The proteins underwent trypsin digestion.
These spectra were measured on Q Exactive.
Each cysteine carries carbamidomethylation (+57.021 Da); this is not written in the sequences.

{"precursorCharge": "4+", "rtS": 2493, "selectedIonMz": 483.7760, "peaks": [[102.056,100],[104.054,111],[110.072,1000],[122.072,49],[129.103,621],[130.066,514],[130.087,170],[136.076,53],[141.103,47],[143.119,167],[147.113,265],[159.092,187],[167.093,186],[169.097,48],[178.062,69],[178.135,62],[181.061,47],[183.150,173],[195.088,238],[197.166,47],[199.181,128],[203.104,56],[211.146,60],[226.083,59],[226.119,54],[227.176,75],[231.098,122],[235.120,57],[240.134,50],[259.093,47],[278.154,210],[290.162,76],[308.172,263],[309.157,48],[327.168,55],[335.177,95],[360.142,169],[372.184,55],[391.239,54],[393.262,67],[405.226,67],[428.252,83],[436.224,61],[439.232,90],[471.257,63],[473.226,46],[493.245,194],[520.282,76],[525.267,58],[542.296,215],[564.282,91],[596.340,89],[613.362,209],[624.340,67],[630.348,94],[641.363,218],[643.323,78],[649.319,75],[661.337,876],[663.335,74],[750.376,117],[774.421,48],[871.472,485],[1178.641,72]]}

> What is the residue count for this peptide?
It has 19 residues.

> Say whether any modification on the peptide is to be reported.
Nope.

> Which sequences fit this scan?
GLKENVIIGHPIPAGTGMK, secure

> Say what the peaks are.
[(147.113, "y1"), (278.154, "y2"), (335.177, "y3"), (436.224, "y4"), (493.245, "y5"), (564.282, "y6"), (661.337, "y7"), (774.421, "y8"), (871.472, "y9"), (1178.641, "y12"), (428.252, "b4"), (542.296, "b5"), (641.363, "b6"), (129.103, "y1-H2O"), (130.087, "y1-NH3"), (643.323, "y7-H2O"), (141.103, "b3-H2O^2"), (525.267, "b5-NH3"), (624.340, "b6-NH3"), (143.119, "a2"), (167.093, "internal GH-CO"), (169.097, "internal PA"), (183.150, "internal PI-CO"), (195.088, "internal GH"), (199.181, "internal II-CO"), (211.146, "internal PI"), (226.119, "internal PAG"), (227.176, "internal II"), (235.120, "internal HP"), (308.172, "internal IGH"), (327.168, "internal PAGT"), (405.226, "internal IGHP"), (471.257, "internal KENV"), (102.056, "imm E"), (104.054, "imm M"), (110.072, "imm H")]

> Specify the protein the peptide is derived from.
DNA-directed RNA polymerase subunit beta' (rpoC, A0AAE6M8H3, Treponema phagedenis), residues 1350 to 1368.

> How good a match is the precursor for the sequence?
A theoretical m/z of 483.7738 puts the error at +4.5 ppm.

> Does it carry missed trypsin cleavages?
The peptide has 1, after K3.

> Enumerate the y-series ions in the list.
y1, y2, y3, y4, y5, y6, y7, y8, y9 and y12.